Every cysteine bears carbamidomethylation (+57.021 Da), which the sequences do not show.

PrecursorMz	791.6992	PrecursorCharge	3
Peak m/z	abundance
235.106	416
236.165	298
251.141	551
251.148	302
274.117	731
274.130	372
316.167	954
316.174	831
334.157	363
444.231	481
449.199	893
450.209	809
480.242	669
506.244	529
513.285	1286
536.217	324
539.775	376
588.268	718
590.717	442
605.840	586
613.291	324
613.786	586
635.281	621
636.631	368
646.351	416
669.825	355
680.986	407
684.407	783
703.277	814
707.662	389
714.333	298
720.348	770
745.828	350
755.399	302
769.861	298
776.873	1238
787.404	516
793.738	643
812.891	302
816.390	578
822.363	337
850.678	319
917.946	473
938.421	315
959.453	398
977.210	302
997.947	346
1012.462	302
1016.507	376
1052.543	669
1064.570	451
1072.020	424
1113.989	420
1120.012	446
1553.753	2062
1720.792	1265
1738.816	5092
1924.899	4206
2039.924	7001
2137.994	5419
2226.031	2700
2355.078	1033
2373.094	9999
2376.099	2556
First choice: FSVDWWNTLHQGSSTFFADK (90%)
Modified residues: none
Formula: C111H149N27O32
Bonds covered: 9 of 19
Taxon: Caulobacter vibrioides
Measured neutral mass: 2372.076 Da
Residues the ladder does not order: N7-Q11, G12-F16, F17-D19
Annotation: 480.24 y4; 959.45 y9; 776.87 y14++; 1738.82 y15 +W; 1924.90 y16 +W; 2039.92 y17 +D; 2226.03 y19 +SV; 235.11 b2 +FS; 449.20 b4 +VD; 635.28 b5 +W; 1113.99 b19++; 1720.79 y15-H2O; 316.17 b3-H2O; 938.42 b16-H2O++; 1012.46 b17-NH3++; 2373.09 precursor

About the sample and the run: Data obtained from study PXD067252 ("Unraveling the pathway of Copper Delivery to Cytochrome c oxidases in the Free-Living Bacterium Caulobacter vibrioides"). The sample derives from Caulobacter vibrioides NA1000. The sample: strain: NA1000; material: whole cells. For digestion, trypsin was used. The data come from timsTOF Pro.